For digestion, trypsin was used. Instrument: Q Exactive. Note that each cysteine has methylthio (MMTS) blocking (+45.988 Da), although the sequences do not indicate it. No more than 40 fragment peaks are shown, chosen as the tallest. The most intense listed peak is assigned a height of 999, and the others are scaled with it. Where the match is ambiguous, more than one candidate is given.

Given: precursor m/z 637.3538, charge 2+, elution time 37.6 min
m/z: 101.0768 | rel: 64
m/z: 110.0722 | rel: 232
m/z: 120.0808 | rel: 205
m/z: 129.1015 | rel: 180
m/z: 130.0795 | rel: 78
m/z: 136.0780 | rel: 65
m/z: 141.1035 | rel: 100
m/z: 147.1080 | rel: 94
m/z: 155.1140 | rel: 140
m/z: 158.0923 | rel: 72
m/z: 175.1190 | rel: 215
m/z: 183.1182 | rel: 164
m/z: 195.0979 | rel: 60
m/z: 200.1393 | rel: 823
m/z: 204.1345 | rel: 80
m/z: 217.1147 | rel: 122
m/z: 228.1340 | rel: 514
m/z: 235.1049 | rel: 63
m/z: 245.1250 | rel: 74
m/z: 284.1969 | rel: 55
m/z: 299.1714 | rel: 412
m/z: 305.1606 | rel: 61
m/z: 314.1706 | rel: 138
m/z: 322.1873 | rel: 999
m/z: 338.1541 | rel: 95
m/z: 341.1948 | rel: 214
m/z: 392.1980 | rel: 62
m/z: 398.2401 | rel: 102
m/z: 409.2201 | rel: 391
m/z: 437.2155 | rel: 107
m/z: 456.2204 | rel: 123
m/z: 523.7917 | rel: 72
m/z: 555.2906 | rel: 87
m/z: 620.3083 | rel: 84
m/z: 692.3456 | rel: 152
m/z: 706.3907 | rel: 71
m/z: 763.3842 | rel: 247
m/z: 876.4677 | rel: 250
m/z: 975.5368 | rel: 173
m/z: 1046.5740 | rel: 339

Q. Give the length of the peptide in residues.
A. The peptide has 12 residues.

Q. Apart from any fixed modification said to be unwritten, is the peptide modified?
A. No.

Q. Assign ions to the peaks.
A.
- 204.1345: y2
- 341.1948: y3
- 456.2204: y4
- 555.2906: y5
- 692.3456: y6
- 763.3842: y7
- 876.4677: y8
- 975.5368: y9
- 1046.5740: y10
- 523.7917: y10^2+
- 228.1340: b2
- 299.1714: b3
- 398.2401: b4
- 129.1015: y1-H2O
- 200.1393: a2
- 284.1969: int IAV
- 322.1873: int IAH
- 110.0722: imm H

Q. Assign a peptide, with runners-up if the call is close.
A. NIAVIAHVDHGK [high, 99%]

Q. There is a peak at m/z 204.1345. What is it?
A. m/z 204.1345 is identified as y2, representing the last 2 residues (GK), charge 1+.